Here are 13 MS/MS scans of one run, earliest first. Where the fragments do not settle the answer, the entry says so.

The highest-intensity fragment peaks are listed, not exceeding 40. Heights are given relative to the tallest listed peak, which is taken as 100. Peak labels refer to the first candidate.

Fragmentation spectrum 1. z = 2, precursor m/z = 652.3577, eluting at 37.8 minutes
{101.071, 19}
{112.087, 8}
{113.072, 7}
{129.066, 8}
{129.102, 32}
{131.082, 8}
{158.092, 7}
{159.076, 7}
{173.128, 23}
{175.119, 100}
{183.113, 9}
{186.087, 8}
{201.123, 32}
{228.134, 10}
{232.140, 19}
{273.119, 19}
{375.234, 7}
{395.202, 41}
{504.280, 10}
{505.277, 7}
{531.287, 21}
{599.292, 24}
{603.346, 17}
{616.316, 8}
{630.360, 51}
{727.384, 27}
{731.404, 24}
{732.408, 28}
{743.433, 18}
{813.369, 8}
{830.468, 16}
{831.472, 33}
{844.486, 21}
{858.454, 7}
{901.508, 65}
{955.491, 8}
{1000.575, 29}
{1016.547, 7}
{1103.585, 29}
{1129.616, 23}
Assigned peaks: Imm-Q = 101.071, Imm-R-17 = 112.087, y1-17 = 158.092, a2 = 173.128, y1 = 175.119, b2-18 = 183.113, b2 = 201.123, internal SGQ = 273.119, y3 = 375.234, y4 = 504.280, y5 = 603.346, y6 = 731.404, y6 13C = 732.408, y7 = 830.468, y7 13C = 831.472
Peptide call: LSSGQVQVELSR picked at isotope +1
Certainty: 95%
Lower-ranked matches: LSSGQ[Deamidated]VQVELSR, 5%
Either deamidation, or the instrument picked a heavier isotope.
Elemental formula: C54H95N17O20; Calculated monoisotopic mass: 1301.6939 Da; Explained intensity: 42%; Order taken from the database: L1-S2, S3-Q5, L10-S11

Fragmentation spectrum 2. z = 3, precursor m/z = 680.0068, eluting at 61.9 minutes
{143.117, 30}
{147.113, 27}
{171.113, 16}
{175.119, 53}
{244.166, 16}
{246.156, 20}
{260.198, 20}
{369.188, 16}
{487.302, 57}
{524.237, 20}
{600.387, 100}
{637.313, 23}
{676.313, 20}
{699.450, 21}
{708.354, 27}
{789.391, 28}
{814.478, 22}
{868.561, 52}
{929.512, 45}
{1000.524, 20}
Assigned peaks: y1 = 175.119, y2 = 246.156, y4 = 487.302, b5 = 524.237, y5 = 600.387, b6 = 637.313, y6 = 699.450, b7 = 708.354, y7 = 814.478, y8 = 929.512, y9 = 1000.524
Peptide call: PSMHAIAAGDSADDVIQLAR
Certainty: 99%
Elemental formula: C85H140N26O30S; Calculated monoisotopic mass: 2036.9949 Da; Explained intensity: 64%; Order taken from the database: P1-A5, A8-S11, Q17-L18

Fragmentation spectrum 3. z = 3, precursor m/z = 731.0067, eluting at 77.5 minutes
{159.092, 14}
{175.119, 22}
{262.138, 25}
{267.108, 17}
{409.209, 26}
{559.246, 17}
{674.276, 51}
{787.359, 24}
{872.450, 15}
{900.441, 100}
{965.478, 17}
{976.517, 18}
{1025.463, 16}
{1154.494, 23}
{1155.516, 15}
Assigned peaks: y2 = 262.138, internal HE = 267.108, y3 = 409.209, b5 = 559.246, b6 = 674.276, b7 = 787.359, a8 = 872.450, b8 = 900.441, y9 = 1025.463, y10 = 1154.494
Peptide call: TREGN[Deamidated]DLIHEMEEAGVFDK
Certainty: 85%
Elemental formula: C92H143N25O35S; Calculated monoisotopic mass: 2189.9899 Da; Explained intensity: 79%; Order taken from the database: T1-N5, M11-V16, D18-K19

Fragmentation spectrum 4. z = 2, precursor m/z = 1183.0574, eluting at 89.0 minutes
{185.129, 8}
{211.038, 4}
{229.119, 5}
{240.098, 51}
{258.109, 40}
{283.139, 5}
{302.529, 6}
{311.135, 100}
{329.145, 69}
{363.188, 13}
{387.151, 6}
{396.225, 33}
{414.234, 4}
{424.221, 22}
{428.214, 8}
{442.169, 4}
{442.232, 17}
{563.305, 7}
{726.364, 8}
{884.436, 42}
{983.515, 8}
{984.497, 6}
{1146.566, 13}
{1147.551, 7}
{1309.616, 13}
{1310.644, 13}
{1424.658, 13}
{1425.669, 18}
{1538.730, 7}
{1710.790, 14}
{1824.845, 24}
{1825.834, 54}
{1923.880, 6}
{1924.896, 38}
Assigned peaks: internal AI = 185.129, internal DI = 229.119, b2-18 = 240.098, b2 = 258.109, b3-18 = 311.135, b3 = 329.145, y3 = 363.188, internal VN[Deamidated]GD = 387.151, a4 = 414.234, b4-18 = 424.221, b4 = 442.232, y5 = 563.305, y6 = 726.364, y8 = 884.436, y9 = 983.515, y10 = 1146.566, y11 = 1309.616, y12 = 1424.658, y12 13C = 1425.669, b14 = 1538.730, y16 = 1824.845, y17 = 1923.880
Peptide call: EQAIVN[Deamidated]GDIDYYVGTYSITDK
Certainty: 40%

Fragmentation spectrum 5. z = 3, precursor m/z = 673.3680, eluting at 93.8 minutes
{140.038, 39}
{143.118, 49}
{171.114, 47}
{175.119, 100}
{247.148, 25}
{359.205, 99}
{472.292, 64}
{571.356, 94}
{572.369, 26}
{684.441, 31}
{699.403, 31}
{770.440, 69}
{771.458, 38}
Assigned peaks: internal AV-28 = 143.118, internal AV = 171.114, y1 = 175.119, y3 = 359.205, y4 = 472.292, y5 = 571.356, y6 = 684.441, b7 = 699.403, b8 = 770.440, y7 = 771.458
Peptide call: RFPGGALAVDDFSLVLPSR picked at isotope +1
Certainty: 90%
Elemental formula: C92H145N25O26; Calculated monoisotopic mass: 2016.0793 Da; Explained intensity: 87%; Order taken from the database: R1-L7, V9-F12, P17-S18

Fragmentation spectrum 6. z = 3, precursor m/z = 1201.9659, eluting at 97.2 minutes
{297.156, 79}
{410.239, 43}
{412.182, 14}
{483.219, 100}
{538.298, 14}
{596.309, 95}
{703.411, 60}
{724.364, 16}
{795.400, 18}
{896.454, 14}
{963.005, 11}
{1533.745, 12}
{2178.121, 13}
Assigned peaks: internal PQA = 297.156, internal PQAI = 410.239, b4 = 412.182, b5 = 483.219, internal PQAIQ = 538.298, b6 = 596.309, y7 = 703.411, b7 = 724.364, b8 = 795.400, b9 = 896.454
Peptide call: ADPQAIQATVDGLPSAVDRAPVNATNIVDSAGTVLR picked at isotope +1
Certainty: 50%

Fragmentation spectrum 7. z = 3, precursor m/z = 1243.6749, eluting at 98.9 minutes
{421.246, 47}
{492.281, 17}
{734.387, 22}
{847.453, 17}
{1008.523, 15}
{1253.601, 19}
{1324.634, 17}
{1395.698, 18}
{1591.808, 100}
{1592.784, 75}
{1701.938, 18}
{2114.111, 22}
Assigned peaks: b4-17 = 421.246, b5-17 = 492.281, b7-17 = 734.387, y9 = 1008.523, y11 = 1253.601, y12 = 1324.634, y13 = 1395.698, y15 = 1591.808, y20 = 2114.111
Peptide call: QPLVANQLQLSITHAPIIAQPVAANMAGYDQSLVR picked at isotope +1
Certainty: 55%

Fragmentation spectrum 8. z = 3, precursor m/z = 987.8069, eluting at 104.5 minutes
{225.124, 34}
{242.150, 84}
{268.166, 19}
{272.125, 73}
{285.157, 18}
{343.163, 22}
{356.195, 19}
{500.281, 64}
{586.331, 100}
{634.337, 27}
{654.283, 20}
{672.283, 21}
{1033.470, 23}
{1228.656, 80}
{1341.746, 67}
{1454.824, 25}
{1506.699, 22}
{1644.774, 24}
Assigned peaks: internal VPA = 268.166, b3 = 272.125, y6-17^2 = 285.157, b4 = 343.163, y6 = 586.331, b7 = 672.283, b16 = 1644.774
Peptide call: VGDAEEAAELFGDVLQREEEADVPAGSR picked at isotope +2
Certainty: 60%

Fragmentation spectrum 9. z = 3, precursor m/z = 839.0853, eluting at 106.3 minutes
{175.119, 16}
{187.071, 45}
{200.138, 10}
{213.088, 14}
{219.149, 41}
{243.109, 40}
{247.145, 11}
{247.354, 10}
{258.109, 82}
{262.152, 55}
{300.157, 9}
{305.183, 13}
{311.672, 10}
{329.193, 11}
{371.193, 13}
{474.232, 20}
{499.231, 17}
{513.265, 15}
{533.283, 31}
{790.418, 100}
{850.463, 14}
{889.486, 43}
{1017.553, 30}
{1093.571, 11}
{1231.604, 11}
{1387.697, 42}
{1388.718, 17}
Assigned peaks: y1 = 175.119, b2 = 187.071, b3 = 258.109, y3 = 329.193, b4 = 371.193, internal PSWQ = 499.231, b6 = 513.265, y5 = 533.283, y8 = 790.418, y9 = 889.486, y10 = 1017.553, y13 = 1387.697
Peptide call: DAAIAALNAEGMPSWQVGTVGFGPR
Certainty: 90%
Elemental formula: C111H171N31O34S; Calculated monoisotopic mass: 2514.2325 Da; Explained intensity: 61%; Order taken from the database: D1-A2, L7-M12, P13-W15, G18-V20, G21-F22, G23-P24

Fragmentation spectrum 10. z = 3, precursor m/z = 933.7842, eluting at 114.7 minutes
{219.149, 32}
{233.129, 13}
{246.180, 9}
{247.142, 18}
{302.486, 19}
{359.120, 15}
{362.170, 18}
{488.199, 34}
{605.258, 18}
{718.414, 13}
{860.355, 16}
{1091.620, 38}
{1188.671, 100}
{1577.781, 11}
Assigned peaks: a2 = 219.149, y2 = 246.180, b2 = 247.142, internal DAGD = 359.120, b3 = 362.170, b6 = 605.258, y6 = 718.414, y9 = 1091.620, y10 = 1188.671
Peptide call: VFDAGDP[Oxidation]STSDIGSDEPPYIVMELVK picked at isotope +2
Certainty: 85%
Elemental formula: C123H189N27O45S; Calculated monoisotopic mass: 2796.3052 Da; Explained intensity: 74%; Order taken from the database: V1-F2, A4-D6, P7-E16, P18-I20, V21-L24, V25-K26

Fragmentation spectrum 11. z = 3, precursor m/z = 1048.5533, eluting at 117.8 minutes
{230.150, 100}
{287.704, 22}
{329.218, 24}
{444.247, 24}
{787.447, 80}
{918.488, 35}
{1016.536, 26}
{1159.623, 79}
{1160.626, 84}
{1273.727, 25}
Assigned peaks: b2 = 230.150, b3 = 329.218, b4 = 444.247, y9 = 787.447, y10 = 918.488, y13 = 1159.623, y13 13C = 1160.626
Peptide call: TKVDIDSAALQAHVEYQLGALMGLASAVGGR picked at isotope +2
Certainty: 60%

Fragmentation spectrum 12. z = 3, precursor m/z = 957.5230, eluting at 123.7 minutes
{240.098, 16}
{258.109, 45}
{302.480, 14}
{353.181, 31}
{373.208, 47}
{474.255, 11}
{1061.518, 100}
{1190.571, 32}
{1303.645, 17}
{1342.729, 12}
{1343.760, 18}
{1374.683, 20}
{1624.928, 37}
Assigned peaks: nothing assigned
Peptide call: PTVRSAARSVVAGGLALAVMTALSAC[Carbamidomethyl]SPR picked at isotope +1
Certainty: 35%
Lower-ranked matches: ARADLVEAVIALASIALEQSRTLDDAR picked at isotope +3, 10%; ARADLVEAVIALASIALEQ[Deamidated]SRTLDDAR picked at isotope +2, 5%

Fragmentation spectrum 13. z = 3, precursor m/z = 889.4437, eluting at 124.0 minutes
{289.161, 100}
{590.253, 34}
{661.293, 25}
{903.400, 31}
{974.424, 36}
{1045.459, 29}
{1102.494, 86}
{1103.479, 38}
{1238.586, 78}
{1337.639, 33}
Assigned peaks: y2 = 289.161, y5 = 590.253, y6 = 661.293, y8 = 903.400, y9 = 974.424, y10 = 1045.459, y11 = 1102.494, b12 = 1238.586, b13 = 1337.639
Peptide call: AGVDPLQAEIDEVILGAANQAGEDNR picked at isotope +1
Certainty: 90%
Elemental formula: C111H181N33O43; Calculated monoisotopic mass: 2664.2991 Da; Explained intensity: 92%; Order taken from the database: A1-E12, N19-Q20, G22-D24, N25-R26

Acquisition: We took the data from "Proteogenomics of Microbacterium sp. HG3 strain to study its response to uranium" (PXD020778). Species: Microbacterium sp. Recorded for this sample: strain: HG3. Digest: trypsin. Run on Q Exactive HF.